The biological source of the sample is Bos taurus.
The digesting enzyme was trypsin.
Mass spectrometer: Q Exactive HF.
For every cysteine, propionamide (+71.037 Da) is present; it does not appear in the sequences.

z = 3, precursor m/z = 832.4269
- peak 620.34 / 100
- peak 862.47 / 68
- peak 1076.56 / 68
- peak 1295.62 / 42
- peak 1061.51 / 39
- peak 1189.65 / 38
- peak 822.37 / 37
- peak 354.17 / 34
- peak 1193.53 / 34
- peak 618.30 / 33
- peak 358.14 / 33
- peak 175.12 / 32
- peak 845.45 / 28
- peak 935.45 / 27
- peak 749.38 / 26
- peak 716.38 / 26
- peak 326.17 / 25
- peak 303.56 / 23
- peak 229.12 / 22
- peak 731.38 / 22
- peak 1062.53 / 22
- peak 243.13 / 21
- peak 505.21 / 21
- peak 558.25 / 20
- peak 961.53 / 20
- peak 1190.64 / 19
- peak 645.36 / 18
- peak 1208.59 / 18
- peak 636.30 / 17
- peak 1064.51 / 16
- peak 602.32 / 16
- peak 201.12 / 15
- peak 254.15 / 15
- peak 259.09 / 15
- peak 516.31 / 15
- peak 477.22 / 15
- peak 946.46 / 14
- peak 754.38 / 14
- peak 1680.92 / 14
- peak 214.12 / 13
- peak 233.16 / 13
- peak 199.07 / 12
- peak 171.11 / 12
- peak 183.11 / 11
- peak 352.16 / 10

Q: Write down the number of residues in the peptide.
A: Number of residues: 21.

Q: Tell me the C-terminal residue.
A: Lysine, symbol K.

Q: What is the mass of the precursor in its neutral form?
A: 2494.259 Da [(m/z − 1.00728) × 3].

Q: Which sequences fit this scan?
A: EVM(+15.99)FLGEIEEILDVIEPTQFK
Match probability: 99%

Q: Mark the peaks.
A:
171.11 → int. LG
201.12 → a2
229.12 → b2
243.13 → int. EI
259.09 → int. EE
358.14 → b3-H2O
505.21 → b4-H2O
602.32 → y5-H2O
618.30 → b5-H2O
620.34 → y5
636.30 → b5
716.38 → y12(2+)
731.38 → y6-H2O
749.38 → y6
822.37 → b7
845.45 → y7-NH3
862.47 → y7
935.45 → b8
961.53 → y8
1064.51 → b9
1076.56 → y9
1189.65 → y10
1193.53 → b10

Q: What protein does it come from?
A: Protein phosphatase 2 regulatory subunit B'alpha (PPP2R5A, A0AAA9T423), residues 371 to 391.